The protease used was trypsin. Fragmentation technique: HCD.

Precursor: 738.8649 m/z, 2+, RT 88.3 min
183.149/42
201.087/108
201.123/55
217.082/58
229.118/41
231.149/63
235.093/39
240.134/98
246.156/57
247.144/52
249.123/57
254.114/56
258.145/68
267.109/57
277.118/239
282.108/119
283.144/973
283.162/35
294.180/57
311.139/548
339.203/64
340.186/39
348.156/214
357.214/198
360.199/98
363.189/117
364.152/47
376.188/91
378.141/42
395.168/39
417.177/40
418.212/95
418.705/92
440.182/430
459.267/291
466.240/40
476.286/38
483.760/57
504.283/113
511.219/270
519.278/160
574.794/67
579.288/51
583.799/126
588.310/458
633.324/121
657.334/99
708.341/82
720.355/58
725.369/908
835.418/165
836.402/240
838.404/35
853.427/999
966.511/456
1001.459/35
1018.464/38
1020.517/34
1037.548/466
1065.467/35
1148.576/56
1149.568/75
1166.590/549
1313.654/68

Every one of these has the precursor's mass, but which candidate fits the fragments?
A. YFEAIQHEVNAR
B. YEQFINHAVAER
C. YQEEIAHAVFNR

YFEAIQHEVNAR, option A. b and y ions that find a matching peak: 19 for A, 2 for B and 2 for C.

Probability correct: 0.99
Fragment matches:
y7: 853.43
a2: 283.14
y6: 725.37
y10: 1166.59
b2: 311.14
y9: 1037.55
y5: 588.31
y8: 966.51
b3: 440.18
y4: 459.27
b4: 511.22
y7-NH3: 836.40
internal FE: 277.12
internal FEA: 348.16
y7-H2O: 835.42
y9 2+: 519.28
y10 2+: 583.80
y6 2+: 363.19
internal EA: 201.09
y11 2+: 657.33
y3: 360.20
y7-H2O 2+: 418.21
y7-NH3 2+: 418.71
y6-NH3: 708.34
y10-NH3: 1149.57
y11: 1313.65
y10-H2O 2+: 574.79
y2: 246.16
internal HE: 267.11
y8 2+: 483.76
internal FE-CO: 249.12
y10-H2O: 1148.58
internal EV-CO: 201.12
internal EV: 229.12
internal QHE: 395.17
b8: 1018.46
y9-NH3: 1020.52